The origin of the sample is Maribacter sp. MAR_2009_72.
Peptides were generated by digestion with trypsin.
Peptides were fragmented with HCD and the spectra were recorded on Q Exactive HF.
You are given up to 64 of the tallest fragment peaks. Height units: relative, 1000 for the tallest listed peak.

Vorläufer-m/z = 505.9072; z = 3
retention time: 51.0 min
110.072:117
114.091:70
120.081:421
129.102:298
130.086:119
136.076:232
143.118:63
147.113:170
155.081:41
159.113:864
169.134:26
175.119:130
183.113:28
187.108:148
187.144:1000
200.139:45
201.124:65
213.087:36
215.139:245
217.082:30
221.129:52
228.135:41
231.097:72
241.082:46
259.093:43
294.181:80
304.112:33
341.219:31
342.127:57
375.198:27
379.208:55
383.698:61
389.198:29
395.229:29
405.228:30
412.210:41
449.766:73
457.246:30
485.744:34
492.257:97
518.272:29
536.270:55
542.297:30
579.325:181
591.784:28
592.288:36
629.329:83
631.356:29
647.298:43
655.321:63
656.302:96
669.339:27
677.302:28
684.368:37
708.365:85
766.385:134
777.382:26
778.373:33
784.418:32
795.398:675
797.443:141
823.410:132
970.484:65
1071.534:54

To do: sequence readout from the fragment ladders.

Taking the precursor at m/z 505.9072 with its charge of 3+, we get a neutral mass of 1514.700 Da.

y ions, from the C-terminus, starting at water plus a proton (19.018):
y1 147.113: +128.095 = K
y2 294.181: +147.068 = F
y3 395.229: +101.048 = T
y4 542.297: +147.068 = F
y5 629.329: +87.032 = S
y6 766.385: +137.056 = H
y7 823.410: +57.025 = G
y8 970.484: +147.074 = F
y9 1071.534: +101.050 = T
Interval from the last y ion to the full peptide (MH+): 444.17 = an open gap

The steps fix <444.17>TFGHSFTFK, where a mass stands for residues that they leave open.

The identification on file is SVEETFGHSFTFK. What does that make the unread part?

444.17: SVEE, 444.186 by calculation
Calculated mass 1514.704 Da; observed 1514.700 Da.

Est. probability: 99%
Identified fragments:
110.072 → H immonium
120.081 → F immonium
129.102 → y1-H2O
130.086 → y1-NH3
147.113 → y1
159.113 → a2
187.108 → b2
294.181 → y2
383.698 → y6²⁺
395.229 → y3
412.210 → y7²⁺
485.744 → y8²⁺
536.270 → y9²⁺
542.297 → y4
591.784 → y10-H2O²⁺
592.288 → y10-H2O²⁺ 13C
629.329 → y5
656.302 → y11-H2O²⁺
766.385 → y6
823.410 → y7
970.484 → y8
1071.534 → y9